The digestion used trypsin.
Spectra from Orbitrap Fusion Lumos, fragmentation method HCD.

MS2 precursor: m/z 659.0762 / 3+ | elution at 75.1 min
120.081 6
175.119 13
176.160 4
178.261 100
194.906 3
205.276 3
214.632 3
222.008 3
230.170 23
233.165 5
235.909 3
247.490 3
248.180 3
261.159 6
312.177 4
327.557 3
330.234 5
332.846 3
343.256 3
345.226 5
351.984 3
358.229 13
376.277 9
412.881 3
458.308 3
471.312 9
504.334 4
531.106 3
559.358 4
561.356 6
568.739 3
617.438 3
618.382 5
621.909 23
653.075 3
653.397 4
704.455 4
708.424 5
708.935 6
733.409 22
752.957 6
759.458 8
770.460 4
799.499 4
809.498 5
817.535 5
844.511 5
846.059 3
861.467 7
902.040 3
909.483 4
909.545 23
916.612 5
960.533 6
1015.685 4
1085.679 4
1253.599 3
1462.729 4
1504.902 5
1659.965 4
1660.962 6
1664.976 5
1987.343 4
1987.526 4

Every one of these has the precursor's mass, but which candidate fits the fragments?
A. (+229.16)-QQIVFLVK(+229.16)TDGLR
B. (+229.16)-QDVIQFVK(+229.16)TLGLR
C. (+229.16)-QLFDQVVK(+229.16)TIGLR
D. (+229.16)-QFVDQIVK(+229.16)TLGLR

Candidate C.

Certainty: firm
Peak labels: 175.119 (y_1) | 345.226 (y_3) | 458.308 (y_4) | 559.358 (y_5) | 916.612 (y_6) | 1015.685 (y_7) | 621.909 (y_9^2+) | 1504.902 (y_11) | 752.957 (y_11^2+) | 809.498 (y_12^2+) | 358.229 (b_1) | 471.312 (b_2) | 618.382 (b_3) | 733.409 (b_4) | 861.467 (b_5) | 960.533 (b_6) | 708.935 (b_8^2+) | 759.458 (b_9^2+) | 844.511 (b_11^2+) | 330.234 (a_1) | 653.075 (precursor-18^3+) | 653.397 (precursor-17^3+) | 120.081 (immonium F) | 230.170 (tag ion)